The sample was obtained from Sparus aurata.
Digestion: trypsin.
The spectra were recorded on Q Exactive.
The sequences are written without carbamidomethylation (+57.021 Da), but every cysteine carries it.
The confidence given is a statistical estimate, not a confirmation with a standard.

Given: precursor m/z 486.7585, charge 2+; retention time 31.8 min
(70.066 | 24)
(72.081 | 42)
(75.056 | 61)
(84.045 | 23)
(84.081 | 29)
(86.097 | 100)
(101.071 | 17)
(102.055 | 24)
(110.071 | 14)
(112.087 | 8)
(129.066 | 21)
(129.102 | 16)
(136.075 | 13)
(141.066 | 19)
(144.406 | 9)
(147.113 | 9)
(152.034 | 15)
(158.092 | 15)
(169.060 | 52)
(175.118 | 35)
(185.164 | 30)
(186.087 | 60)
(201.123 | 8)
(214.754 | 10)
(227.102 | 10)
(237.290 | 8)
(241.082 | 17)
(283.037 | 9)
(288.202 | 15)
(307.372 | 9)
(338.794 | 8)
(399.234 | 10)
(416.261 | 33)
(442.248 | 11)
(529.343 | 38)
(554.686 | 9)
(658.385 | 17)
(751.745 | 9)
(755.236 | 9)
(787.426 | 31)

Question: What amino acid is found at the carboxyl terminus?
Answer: R, arginine.

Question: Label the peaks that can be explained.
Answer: 84.045 E-H2O immonium | 86.097 L/I immonium | 101.071 Q immonium | 102.055 E immonium | 112.087 R-NH3 immonium | 158.092 a2 | 169.060 b2-NH3 | 175.118 y1 | 186.087 b2 | 288.202 y2 | 399.234 y3-NH3 | 416.261 y3 | 529.343 y4 | 658.385 y5 | 787.426 y6

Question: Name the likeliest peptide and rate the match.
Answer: GQEEIQIR
Confidence: 0.99

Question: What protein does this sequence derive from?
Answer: All-trans-retinol 13,14-reductase (RETSAT, A0A671VYE8), residues 335 to 342.

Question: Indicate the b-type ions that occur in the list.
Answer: b2.

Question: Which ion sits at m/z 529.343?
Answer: The ion y4 accounts for m/z 529.343: the last 4 residues (IQIR), charge 1+.